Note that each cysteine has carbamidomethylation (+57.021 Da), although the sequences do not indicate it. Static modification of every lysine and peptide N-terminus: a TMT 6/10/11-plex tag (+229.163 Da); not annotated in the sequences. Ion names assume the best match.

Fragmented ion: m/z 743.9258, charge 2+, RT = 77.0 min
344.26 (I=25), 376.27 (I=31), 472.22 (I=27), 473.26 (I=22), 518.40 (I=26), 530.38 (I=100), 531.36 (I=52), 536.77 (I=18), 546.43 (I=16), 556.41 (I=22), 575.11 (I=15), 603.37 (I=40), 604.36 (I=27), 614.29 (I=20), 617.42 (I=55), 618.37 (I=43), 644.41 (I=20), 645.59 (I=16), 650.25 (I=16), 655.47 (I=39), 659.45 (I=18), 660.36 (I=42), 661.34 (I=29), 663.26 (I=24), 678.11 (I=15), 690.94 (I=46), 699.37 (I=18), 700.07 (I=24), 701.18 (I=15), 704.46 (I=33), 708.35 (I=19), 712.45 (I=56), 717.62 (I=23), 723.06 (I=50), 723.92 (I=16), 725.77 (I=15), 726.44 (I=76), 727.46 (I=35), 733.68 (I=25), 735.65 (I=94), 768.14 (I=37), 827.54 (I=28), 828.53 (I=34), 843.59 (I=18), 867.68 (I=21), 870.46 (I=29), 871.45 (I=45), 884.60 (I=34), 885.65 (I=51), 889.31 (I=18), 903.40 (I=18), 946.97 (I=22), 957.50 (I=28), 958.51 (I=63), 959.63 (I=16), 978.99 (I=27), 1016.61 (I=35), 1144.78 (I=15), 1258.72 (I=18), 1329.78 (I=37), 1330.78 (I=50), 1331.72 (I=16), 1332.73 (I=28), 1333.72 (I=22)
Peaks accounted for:
y1 376.27
y3 530.38
y4 617.42
y6 827.54
y7 884.60
b1 344.26
b2 472.22
b3 603.37
b4 660.36
b6 870.46
b7 957.50
Candidates:
  NQMGPISPGK | confident
Modifications: only the fixed ones
Calculated mass: 1485.8379 Da
Error: -0.6 ppm
Cleavages seen: 7 of 9
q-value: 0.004
From protein: Constitutive coactivator of PPAR-gamma-like protein 2 (Fam120c, Q8C3F2)
Position in protein: 430-439
Species: Mus musculus

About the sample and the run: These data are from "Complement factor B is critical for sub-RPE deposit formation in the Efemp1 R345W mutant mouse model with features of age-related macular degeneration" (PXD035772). The sample was obtained from Mus musculus. Proteolysis was carried out with trypsin. Acquisition: CID on Orbitrap Fusion Lumos. Low-resolution MS/MS; allow 0.5 m/z on fragment masses.